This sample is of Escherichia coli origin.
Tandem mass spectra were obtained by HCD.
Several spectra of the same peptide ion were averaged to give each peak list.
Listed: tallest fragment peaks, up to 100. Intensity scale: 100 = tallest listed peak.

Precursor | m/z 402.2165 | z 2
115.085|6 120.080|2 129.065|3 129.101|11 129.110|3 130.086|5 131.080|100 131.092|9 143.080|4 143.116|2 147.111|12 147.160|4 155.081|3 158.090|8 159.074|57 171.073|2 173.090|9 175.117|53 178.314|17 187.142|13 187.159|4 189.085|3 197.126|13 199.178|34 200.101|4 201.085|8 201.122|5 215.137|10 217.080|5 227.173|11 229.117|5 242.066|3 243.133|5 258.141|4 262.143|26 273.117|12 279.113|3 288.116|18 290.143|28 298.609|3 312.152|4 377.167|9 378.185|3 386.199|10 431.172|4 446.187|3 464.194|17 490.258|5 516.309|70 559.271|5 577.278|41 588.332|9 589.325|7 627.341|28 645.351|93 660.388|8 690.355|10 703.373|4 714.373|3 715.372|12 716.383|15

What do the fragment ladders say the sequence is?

The uncharged mass of the precursor at m/z 402.2165 (2+) is 802.418 Da.

Starting from water plus a proton (19.018), the y series reads from the C-terminus:
y1 175.117: +156.099 = R
y2 290.143: +115.026 = D
y4 516.309: +226.166 = possibly L/I + L/I
y5 645.351: +129.042 = E
y6 716.383: +71.032 = A
From the final y ion to the whole peptide (MH+): 87.04 = S

In the b series, reading runs from the N-terminus and begins at a proton (1.007):
b2 159.074: +158.067 = a gap that could be A + S, or G + T
b3 288.116: +129.042 = E

Result: SAE[226.166 Da]DR, incomplete where a mass is shown.

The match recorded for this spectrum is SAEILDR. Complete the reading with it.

Gap 226.166 -> IL (226.168)
Total: 802.418 Da calculated, 802.418 Da from the precursor.

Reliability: secure, 98%
Fragment annotation: 129.110 [imm(R)], 131.080 [a2], 158.090 [y1-NH3], 159.074 [b2], 173.090 [internal AE-CO], 175.117 [y1], 199.178 [internal IL-CO], 201.085 [internal AE], 201.122 [internal LD-CO], 215.137 [internal EI-CO], 227.173 [internal IL], 229.117 [internal LD], 243.133 [internal EI], 273.117 [y2-NH3], 288.116 [b3], 290.143 [y2], 386.199 [y3-NH3], 516.309 [y4], 627.341 [y5-H2O], 645.351 [y5], 716.383 [y6]